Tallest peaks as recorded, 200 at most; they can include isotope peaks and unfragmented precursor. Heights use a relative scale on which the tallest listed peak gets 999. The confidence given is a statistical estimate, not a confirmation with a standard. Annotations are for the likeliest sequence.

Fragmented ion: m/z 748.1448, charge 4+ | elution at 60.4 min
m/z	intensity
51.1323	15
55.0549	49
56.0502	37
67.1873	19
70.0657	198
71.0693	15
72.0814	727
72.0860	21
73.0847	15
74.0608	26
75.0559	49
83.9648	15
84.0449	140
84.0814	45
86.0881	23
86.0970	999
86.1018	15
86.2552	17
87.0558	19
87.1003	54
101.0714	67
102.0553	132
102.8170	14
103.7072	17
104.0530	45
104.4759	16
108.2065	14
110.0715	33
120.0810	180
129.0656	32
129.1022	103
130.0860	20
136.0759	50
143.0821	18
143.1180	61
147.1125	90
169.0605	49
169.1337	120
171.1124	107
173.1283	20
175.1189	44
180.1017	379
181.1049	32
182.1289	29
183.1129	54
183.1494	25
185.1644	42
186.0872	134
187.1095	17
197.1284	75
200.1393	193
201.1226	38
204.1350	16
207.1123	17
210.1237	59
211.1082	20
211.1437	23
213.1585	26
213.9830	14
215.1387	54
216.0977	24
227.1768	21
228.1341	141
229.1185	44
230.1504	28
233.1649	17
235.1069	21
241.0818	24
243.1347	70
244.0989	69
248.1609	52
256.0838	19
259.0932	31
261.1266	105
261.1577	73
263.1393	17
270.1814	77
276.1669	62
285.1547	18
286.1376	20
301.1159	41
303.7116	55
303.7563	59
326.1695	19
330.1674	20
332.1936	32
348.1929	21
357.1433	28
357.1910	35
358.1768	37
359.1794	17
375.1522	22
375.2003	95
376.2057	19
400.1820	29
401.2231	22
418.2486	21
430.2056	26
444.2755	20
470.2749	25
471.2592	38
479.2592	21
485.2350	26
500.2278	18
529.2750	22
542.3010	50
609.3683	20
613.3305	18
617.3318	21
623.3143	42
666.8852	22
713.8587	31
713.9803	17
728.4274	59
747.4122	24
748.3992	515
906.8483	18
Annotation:
y1 +K: 147.1125
y1(2+): 74.0608
y2 +T: 248.1609
y7: 728.4274
y11(2+): 609.3683
y12(2+) +D: 666.8852
b2 +VA: 171.1124
b3 +V: 270.1814
b4 +M: 401.2231
b5 +Q: 529.2750
y1-H2O: 129.1022
y1-NH3: 130.0860
y2-H2O: 230.1504
a2: 143.1180
int(AA): 143.0821
int(VL-CO): 185.1644
int(GQ): 186.0872
int(TL-H2O): 197.1284
int(QV-CO): 200.1393
int(LD-CO): 201.1226
int(VL): 213.1585
int(TL): 215.1387
int(QV): 228.1341
int(LD): 229.1185
int(IF-CO): 233.1649
int(EE-H2O): 241.0818
int(LE): 243.1347
int(EE): 259.0932
int(IF): 261.1577
int(GQV): 285.1547
int(QDG): 301.1159
int(TLD): 330.1674
int(EGST): 375.1522
int(DGQV): 400.1820
immonium P: 70.0657
immonium V: 72.0814
immonium E-H2O: 84.0449
immonium K-NH3: 84.0814
immonium L/I: 86.0970
immonium Q: 101.0714
immonium E: 102.0553
immonium M: 104.0530
immonium F: 120.0810
immonium P isotope: 71.0693
immonium V isotope: 73.0847
Match: VAVMQDGQVLEEGSTLDIFTKPQAALTK
Reliability: fairly high, 90%
Calculated monoisotopic mass: 2988.5478 Da; Mass error: +0.8 ppm; Cleavages seen: 9 of 27; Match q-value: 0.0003; Stretches of unproven order: V1-A2, D6-L16, I18-K21, P22-L26

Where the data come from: In terms of species, the sample is from Fructobacillus tropaeoli. Sample conditions: strain: CRL 2034; material: cell-free extract; medium: MRSf; time: 24 h growth; extract: size-exclusion chromatography selenium peak fraction, trypsin digest. Protease for the digest: trypsin. Spectra were recorded on Q Exactive HF using HCD fragmentation.